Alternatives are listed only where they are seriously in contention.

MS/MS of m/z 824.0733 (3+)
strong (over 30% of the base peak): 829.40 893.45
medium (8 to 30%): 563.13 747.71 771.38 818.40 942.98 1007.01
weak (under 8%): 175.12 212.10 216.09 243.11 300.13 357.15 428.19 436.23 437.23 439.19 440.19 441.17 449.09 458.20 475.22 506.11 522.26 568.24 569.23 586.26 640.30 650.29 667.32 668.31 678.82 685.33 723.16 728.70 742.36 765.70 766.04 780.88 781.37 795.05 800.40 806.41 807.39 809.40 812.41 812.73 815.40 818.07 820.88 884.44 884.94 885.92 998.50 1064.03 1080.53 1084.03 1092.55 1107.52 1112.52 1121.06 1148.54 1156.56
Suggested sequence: ASAGGNQVKPGFQMGGGFRTPSYR
Match confidence: 0.99
Mods: none
Monoisotopic mass: 2469.1972 Da
Backbone bonds with an ion: 13 of 23
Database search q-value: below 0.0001
From protein: Manganese stabilising protein (PsbO, D8LG03)
Protein positions: 205-228
Protein's organism: Ectocarpus siliculosus
Order not fixed by the main ion series: G11-F12, Q13-T20, P21-Y23
Labelled peaks: 175.12 -> y1 +R, 522.26 -> y4 +PSY, 678.82 -> y12^2, 780.88 -> y14^2 +GF, 829.40 -> y15^2 +P, 893.45 -> y16^2 +K, 942.98 -> y17^2 +V, 1007.01 -> y18^2 +Q, 1064.03 -> y19^2 +N, 1092.55 -> y20^2 +G, 1121.06 -> y21^2 +G, 747.71 -> y21^3, 1156.56 -> y22^2 +A, 771.38 -> y22^3, 800.40 -> y23^3 +S, 458.20 -> b6, 586.26 -> b7 +Q, 685.33 -> b8 +V, 1148.54 -> b23^2, 1080.53 -> y10-NH3, 820.88 -> y15-NH3^2, 884.44 -> y16-H2O^2, 884.94 -> y16-NH3^2, 998.50 -> y18-NH3^2, 1084.03 -> y20-NH3^2, 1112.52 -> y21-NH3^2, 212.10 -> b3-H2O, 440.19 -> b6-H2O, 441.17 -> b6-NH3, 568.24 -> b7-H2O, 569.23 -> b7-NH3, 667.32 -> b8-H2O, 668.31 -> b8-NH3, 818.07 -> p-H2O^3, 818.40 -> p-NH3^3, 243.11 -> int. NQ, 300.13 -> int. GNQ, 357.15 -> int. GGNQ, 781.37 -> y14^2 M+1

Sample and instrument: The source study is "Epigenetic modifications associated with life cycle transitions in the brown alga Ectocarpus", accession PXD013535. Species: Ectocarpus siliculosus. Experimental condition: strain: Ec32; material: histones from isolated nuclei; extract: acid-extracted histones, SDS-PAGE gel band, protease digest. Digested with trypsin. Instrument: Q Exactive HF-X (fragmentation by HCD).